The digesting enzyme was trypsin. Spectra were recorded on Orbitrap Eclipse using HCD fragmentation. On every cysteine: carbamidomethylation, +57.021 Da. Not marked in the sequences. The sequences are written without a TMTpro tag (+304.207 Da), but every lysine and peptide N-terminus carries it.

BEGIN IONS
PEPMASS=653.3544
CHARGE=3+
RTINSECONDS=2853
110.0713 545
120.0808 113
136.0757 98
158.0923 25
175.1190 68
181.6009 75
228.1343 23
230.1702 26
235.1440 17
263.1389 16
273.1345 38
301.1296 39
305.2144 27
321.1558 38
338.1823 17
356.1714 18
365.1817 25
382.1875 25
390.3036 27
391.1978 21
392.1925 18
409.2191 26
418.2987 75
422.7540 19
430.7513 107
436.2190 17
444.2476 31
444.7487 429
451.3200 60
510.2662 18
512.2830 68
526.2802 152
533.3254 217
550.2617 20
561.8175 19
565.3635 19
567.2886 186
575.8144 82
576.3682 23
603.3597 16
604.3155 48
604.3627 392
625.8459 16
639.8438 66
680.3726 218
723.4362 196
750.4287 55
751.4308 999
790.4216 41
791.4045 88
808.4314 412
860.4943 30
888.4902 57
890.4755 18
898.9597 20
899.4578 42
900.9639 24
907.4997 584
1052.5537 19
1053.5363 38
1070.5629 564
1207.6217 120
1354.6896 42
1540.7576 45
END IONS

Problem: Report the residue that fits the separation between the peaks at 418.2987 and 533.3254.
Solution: For a gap of 115.0267, the match is aspartate (D), with residue mass 115.0269.

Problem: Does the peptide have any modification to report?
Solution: Negative.

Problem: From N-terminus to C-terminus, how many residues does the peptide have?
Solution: The peptide is 14 residues long.

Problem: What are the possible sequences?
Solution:
* IDAFHYVQLGTAYR - firm

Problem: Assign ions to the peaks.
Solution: 110.07 imm. H, 120.08 imm. F, 136.08 imm. Y, 158.09 y1-NH3, 175.12 y1, 228.13 int VQ, 235.14 int YV-CO, 263.14 int YV, 273.13 int HY-CO, 301.13 int HY, 305.21 tag ion, 321.16 y2-NH3, 338.18 y2, 356.17 int AFH, 390.30 a1, 391.20 int YVQ, 392.19 y3-NH3, 409.22 y3, 418.30 b1, 444.75 b5^2, 510.27 y4, 526.28 b6^2, 533.33 b2, 550.26 y5-NH3, 567.29 y5, 575.81 b7^2, 576.37 a3, 604.32 y10^2, 604.36 b3, 639.84 b8^2, 680.37 y6, 723.44 a4, 751.43 b4, 790.42 y7-H2O, 791.40 y7-NH3, 808.43 y7, 860.49 a5, 888.49 b5, 890.48 y8-NH3, 907.50 y8, 1052.55 y9-H2O, 1053.54 y9-NH3, 1070.56 y9, 1207.62 y10, 1354.69 y11, 1540.76 y13

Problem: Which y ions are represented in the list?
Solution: y1, y2, y3, y4, y5, y6, y7, y8, y9, y10, y11 and y13.

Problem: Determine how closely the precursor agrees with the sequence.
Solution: We calculate m/z 653.3534, so the error is +1.6 ppm.

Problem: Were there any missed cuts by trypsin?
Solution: None present.

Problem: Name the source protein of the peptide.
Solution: 5'-nucleotidase domain containing 2 (Nt5dc2, A0A2I3BR81), residues 166 to 179.